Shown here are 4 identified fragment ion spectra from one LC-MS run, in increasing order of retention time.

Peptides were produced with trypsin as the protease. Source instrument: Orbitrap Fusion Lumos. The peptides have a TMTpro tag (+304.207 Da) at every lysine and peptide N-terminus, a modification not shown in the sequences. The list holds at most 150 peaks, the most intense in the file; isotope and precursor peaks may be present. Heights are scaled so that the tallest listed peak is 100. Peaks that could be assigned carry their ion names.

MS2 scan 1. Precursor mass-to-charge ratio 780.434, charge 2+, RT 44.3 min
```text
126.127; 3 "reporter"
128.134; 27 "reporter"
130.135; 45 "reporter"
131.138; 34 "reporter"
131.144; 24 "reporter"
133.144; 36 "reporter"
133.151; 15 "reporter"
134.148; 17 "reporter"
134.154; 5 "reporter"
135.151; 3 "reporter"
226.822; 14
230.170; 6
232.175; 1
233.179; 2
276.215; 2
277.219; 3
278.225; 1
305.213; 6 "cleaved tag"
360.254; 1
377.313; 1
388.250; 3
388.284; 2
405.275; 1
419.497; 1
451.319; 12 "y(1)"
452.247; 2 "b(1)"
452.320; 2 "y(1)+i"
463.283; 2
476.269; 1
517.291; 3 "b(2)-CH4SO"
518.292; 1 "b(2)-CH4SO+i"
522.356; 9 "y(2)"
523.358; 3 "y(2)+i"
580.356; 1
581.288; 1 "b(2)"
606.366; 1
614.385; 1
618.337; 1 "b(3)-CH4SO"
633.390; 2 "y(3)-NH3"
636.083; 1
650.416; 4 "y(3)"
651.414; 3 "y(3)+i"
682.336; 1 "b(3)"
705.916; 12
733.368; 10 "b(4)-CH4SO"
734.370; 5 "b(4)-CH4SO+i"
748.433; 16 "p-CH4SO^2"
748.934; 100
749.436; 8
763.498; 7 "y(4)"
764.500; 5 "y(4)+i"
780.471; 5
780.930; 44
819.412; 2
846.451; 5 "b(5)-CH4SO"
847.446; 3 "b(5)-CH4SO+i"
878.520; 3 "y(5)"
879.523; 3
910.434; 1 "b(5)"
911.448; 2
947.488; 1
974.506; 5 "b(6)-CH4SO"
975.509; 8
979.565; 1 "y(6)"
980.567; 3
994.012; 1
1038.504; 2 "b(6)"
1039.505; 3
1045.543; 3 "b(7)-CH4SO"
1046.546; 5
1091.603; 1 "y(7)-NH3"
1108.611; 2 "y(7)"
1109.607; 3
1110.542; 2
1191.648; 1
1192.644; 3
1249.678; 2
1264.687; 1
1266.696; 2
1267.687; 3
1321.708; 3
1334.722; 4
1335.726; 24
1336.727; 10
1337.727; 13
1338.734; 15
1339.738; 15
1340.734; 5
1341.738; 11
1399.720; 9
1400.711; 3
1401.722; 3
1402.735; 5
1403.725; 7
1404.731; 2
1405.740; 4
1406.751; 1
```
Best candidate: M[Oxidation]ETDLQAK
Conf.: fairly confident
Chemical formula: C54[13C]14H116N12[15N]4O22S

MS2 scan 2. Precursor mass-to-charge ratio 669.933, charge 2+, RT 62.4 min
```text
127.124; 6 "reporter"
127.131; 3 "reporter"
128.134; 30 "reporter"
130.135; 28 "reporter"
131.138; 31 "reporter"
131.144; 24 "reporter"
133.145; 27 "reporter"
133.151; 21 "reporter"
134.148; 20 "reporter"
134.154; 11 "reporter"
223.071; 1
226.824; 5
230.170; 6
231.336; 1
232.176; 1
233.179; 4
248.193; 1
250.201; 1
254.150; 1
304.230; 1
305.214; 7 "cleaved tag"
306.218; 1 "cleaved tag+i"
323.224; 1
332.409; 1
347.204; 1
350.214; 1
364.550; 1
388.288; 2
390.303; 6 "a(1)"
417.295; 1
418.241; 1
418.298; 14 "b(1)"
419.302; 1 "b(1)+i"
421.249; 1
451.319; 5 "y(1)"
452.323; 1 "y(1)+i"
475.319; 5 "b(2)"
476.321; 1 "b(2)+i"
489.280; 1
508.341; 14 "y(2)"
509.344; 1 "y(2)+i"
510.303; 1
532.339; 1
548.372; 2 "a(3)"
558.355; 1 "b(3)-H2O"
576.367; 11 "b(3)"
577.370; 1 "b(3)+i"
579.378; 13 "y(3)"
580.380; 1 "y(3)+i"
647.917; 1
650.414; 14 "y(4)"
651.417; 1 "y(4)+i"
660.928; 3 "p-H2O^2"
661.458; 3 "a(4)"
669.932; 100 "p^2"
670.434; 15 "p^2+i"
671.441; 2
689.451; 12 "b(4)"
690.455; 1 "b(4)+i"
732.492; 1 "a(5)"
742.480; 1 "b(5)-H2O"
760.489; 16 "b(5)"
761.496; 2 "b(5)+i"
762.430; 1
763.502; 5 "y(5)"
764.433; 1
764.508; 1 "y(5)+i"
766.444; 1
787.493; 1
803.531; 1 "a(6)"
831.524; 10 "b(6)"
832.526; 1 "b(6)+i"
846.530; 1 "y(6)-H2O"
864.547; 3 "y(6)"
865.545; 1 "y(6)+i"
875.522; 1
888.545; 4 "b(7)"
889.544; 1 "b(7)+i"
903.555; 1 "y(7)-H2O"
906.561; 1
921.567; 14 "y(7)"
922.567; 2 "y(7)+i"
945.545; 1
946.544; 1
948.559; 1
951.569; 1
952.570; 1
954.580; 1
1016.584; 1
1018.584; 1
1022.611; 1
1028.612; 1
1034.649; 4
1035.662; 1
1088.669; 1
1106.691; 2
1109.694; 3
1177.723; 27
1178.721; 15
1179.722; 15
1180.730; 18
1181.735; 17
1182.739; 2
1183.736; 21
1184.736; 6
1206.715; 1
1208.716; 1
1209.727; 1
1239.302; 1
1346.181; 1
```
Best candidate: LGTLAAGK
Conf.: confident
Chemical formula: C48[13C]14H109N11[15N]4O16

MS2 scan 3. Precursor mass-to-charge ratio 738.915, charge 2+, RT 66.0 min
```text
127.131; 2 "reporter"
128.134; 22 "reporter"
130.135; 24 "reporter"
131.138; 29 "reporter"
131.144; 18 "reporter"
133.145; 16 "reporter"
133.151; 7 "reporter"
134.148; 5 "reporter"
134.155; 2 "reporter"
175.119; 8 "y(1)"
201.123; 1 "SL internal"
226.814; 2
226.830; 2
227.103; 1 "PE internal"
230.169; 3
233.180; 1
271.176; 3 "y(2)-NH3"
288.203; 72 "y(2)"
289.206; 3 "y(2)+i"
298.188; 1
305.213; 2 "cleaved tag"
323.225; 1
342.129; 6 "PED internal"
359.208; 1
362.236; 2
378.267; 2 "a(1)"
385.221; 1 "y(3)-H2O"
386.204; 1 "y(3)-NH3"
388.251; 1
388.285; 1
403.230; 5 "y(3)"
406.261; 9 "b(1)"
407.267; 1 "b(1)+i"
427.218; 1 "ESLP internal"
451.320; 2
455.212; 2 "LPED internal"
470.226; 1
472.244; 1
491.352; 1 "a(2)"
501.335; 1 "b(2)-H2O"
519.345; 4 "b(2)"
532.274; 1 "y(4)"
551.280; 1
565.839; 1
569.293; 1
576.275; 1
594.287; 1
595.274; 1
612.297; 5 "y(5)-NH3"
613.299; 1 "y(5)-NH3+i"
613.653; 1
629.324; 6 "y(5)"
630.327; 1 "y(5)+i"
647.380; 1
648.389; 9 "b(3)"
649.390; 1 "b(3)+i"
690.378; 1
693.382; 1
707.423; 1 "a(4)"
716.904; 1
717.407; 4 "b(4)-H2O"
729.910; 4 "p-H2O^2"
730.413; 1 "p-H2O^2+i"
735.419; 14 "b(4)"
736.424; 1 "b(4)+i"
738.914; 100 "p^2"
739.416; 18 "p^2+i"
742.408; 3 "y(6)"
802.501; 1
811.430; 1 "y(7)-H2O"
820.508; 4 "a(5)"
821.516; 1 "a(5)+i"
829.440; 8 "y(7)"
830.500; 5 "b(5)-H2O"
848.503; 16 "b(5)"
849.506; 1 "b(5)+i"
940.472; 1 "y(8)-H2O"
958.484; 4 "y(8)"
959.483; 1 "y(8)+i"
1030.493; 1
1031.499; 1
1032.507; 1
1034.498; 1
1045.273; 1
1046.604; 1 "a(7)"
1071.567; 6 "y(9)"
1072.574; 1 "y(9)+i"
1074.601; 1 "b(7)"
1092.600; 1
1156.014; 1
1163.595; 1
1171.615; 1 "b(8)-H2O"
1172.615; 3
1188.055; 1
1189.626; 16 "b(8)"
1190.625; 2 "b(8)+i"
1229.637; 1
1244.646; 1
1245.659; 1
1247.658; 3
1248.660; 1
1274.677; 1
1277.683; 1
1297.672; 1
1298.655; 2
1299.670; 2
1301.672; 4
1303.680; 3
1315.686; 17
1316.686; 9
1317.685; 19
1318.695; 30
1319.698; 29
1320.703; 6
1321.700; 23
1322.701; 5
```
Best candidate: TIESLPEDLR
Conf.: confident
Chemical formula: C58[13C]7H110N14[15N]2O22

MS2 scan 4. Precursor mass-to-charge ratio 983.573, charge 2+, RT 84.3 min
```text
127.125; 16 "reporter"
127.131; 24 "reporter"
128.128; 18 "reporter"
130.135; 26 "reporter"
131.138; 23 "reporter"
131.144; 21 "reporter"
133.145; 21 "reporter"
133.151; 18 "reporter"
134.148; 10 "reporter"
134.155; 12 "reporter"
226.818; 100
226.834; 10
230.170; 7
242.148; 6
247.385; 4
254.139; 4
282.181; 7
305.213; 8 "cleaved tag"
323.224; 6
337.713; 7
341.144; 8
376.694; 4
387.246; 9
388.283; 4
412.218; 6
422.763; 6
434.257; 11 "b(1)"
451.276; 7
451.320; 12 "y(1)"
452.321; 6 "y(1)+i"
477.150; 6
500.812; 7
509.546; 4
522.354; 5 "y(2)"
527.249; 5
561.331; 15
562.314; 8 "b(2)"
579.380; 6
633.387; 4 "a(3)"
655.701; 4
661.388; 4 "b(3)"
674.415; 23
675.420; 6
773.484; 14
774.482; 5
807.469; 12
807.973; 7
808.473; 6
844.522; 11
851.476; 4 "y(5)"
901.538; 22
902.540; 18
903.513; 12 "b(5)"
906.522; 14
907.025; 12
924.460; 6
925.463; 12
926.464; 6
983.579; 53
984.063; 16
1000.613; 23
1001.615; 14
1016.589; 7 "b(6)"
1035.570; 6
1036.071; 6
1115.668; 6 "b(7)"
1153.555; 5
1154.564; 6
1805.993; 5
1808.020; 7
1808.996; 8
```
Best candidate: EQVLEIVAEEAK
Conf.: fairly confident
Chemical formula: C75[13C]14H150N16[15N]4O28